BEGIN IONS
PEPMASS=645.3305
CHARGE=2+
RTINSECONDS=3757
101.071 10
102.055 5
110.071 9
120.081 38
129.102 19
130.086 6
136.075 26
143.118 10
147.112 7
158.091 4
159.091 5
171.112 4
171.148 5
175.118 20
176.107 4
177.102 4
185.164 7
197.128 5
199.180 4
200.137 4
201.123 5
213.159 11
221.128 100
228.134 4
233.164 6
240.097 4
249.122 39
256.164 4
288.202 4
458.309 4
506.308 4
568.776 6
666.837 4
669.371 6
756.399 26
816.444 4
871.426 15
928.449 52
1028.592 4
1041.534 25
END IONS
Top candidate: TFIGN(+0.98)SYFALR
Conf.: 0.99
Modified residues: deamidation on N5
Molecular formula: C61H88N14O17
Backbone bonds with an ion: 8 of 10
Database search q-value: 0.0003
Source protein: Ammonium transporter (PTTT1_LOCUS10125, A0A8J9X082)
Taxon: Phaeodactylum tricornutum
Peaks accounted for:
120.081 F immonium
136.075 Y immonium
143.118 internal IG-CO
158.091 y1-NH3
171.112 internal IG
175.118 y1
221.128 a2
249.122 b2
288.202 y2
506.308 y4
669.371 y5
756.399 y6
871.426 y7
928.449 y8
1041.534 y9

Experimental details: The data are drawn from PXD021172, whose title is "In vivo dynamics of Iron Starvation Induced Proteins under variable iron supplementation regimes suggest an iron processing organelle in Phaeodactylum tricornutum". Species sampled: Phaeodactylum tricornutum. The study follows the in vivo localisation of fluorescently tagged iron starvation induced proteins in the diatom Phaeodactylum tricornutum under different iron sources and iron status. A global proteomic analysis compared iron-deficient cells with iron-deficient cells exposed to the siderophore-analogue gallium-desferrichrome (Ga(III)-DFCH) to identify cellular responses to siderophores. Conditions of this sample: material: cells. The digest was prepared with trypsin. The measurements were made on Q Exactive Plus.